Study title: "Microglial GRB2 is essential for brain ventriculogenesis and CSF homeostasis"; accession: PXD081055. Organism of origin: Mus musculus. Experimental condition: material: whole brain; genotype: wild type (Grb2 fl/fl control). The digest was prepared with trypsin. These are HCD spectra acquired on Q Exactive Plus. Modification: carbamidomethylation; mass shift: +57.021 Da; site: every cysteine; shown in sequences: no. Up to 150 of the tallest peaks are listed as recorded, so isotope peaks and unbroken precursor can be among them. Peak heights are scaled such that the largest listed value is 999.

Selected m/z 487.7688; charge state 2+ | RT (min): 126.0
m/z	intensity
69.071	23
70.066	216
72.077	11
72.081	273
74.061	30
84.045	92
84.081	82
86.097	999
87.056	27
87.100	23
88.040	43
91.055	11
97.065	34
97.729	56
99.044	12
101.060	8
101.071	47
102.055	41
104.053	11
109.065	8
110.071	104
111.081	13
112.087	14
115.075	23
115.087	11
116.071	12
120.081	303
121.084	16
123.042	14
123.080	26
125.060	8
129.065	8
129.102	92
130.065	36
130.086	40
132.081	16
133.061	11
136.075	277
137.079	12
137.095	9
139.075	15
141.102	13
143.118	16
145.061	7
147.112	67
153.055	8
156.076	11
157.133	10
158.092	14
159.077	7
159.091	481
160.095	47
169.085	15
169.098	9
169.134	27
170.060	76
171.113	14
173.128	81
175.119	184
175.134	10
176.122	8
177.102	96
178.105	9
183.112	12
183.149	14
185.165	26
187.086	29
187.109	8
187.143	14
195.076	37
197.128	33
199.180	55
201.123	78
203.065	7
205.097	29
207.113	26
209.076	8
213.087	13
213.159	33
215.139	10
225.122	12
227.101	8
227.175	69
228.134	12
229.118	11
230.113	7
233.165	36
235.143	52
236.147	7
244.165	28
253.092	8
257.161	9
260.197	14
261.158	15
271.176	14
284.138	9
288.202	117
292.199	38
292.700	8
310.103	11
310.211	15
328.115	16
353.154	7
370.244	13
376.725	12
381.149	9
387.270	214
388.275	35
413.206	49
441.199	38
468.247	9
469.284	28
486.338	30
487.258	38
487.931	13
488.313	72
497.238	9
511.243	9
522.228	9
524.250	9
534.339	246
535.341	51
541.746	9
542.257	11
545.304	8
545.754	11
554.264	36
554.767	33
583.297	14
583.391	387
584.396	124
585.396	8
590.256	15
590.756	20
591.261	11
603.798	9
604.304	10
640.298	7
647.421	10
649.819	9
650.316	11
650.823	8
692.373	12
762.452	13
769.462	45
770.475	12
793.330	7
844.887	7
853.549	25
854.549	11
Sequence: [-17.0265]-QTDLFVLR (confidence 99%)
Theoretical neutral mass: 973.5233 Da
Intensity explained: 44%
Backbone bonds with an ion: 6 of 7
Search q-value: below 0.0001
Protein: T-cell immunomodulatory protein (Itfg1, Q99KW9)
Measured neutral mass: 973.523 Da
Peak labels:
72.081	V immonium
74.061	T immonium
84.045	a1
86.097	L/I immonium
87.100	L/I immonium iso1
88.040	D immonium
101.071	Q immonium
112.087	R-NH3 immonium
120.081	F immonium
121.084	F immonium iso1
158.092	y1-NH3
175.119	y1
176.122	y1 iso1
185.165	int(VL-CO)
195.076	b2-H2O
201.123	int(DL-CO)
213.087	b2
213.159	int(VL)
229.118	int(DL)
233.165	int(LF-CO)
261.158	int(LF)
271.176	y2-NH3
288.202	y2
310.103	b3-H2O
328.115	b3
370.244	y3-NH3
387.270	y3
388.275	y3 iso1
413.206	a4
441.199	b4
534.339	y4
535.341	y4 iso1
647.421	y5
762.452	y6